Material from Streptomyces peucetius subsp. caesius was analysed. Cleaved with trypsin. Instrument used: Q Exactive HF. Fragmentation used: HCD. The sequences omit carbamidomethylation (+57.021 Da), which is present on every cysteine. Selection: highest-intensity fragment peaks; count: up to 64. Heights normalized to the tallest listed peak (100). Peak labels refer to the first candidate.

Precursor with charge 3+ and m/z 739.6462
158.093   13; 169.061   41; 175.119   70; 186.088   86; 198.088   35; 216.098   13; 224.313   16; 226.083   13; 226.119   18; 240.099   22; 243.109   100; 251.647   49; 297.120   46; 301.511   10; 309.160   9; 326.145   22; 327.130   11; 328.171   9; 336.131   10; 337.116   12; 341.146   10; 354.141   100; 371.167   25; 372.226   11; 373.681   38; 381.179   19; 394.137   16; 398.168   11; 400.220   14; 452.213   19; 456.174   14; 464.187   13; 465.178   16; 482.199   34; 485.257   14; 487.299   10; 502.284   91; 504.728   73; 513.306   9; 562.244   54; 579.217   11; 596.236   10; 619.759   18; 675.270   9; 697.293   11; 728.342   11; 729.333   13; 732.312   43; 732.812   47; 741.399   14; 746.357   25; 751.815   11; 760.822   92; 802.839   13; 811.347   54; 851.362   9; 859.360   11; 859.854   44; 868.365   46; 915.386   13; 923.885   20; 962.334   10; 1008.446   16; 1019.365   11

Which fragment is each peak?
158.09 is y1-17, 169.06 is b2, 175.12 is y1, 186.09 is internal GQ, 198.09 is a3, 216.10 is internal NT, 226.08 is b3, 226.12 is internal PQ, 243.11 is internal QN, 251.65 is y5^2, 309.16 is y6^2, 326.15 is a4, 328.17 is internal GGGR, 336.13 is b4-18, 337.12 is b4-17, 341.15 is internal PQD, 354.14 is b4, 371.17 is internal QQN, 373.68 is y7^2, 398.17 is internal GPQD, 456.17 is internal PQDD, 464.19 is b5-18, 465.18 is b5-17, 482.20 is b5, 485.26 is y5-17, 502.28 is y5, 504.73 is y9^2, 562.24 is y10^2, 579.22 is b6-17, 596.24 is b6, 619.76 is y11^2, 675.27 is y12-17^2, 697.29 is b7, 728.34 is y7-18, 729.33 is y7-17, 732.31 is y13^2, 732.81 is y13^2+i, 746.36 is y7, 751.82 is y14-18^2, 760.82 is y14^2, 802.84 is y15-17^2, 811.35 is y15^2, 851.36 is b9, 859.36 is y16-18^2, 859.85 is y16-17^2, 868.37 is y16^2, 923.89 is y17-17^2, 1008.45 is y9

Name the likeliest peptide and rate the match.
[Gln->pyro-Glu]-QGGQQNTGPQDDFDEDGGGRR
Confidence: secure

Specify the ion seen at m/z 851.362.
At m/z 851.362 the ion is b9, which denotes the first 9 residues (QGGQQNTGP), charge 1+.

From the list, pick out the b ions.
b2, b3, b4, b5, b6, b7 and b9.